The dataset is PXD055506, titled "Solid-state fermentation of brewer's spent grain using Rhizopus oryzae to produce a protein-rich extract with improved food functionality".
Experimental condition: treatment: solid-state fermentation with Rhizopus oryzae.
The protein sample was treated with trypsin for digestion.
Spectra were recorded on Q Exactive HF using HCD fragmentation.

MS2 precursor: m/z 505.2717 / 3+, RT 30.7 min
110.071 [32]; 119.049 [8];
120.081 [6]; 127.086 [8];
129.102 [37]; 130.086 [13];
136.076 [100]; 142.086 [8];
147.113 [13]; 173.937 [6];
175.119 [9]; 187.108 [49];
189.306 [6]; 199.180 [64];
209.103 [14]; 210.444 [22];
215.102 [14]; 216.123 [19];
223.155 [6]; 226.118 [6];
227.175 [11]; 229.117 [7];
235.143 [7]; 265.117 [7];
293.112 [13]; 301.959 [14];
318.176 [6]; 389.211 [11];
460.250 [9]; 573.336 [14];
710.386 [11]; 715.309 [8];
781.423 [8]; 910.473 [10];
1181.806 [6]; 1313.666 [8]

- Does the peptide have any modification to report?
  Modifications to report: none.

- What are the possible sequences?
  LLDVYEAHLAAGNK, confident, 99%

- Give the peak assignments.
  immonium Y at 136.076, a2 at 199.180, internal DV-CO at 187.108, y1-H2O at 129.102, immonium H at 110.071, internal AH at 209.103, y6 at 573.336, internal DV at 215.102, internal YE at 293.112, y1 at 147.113, y1-NH3 at 130.086, b2 at 227.175, y4 at 389.211, y7 at 710.386, y9 at 910.473, y5 at 460.250, y8 at 781.423, internal YE-CO at 265.117, internal LD at 229.117, y3 at 318.176

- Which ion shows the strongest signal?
  Ion immonium Y is the peak at m/z 136.076: the immonium ion of tyrosine.

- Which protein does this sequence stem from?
  glutathione transferase (LOC123445351, F2D4L0, Hordeum vulgare), residues 139 to 152.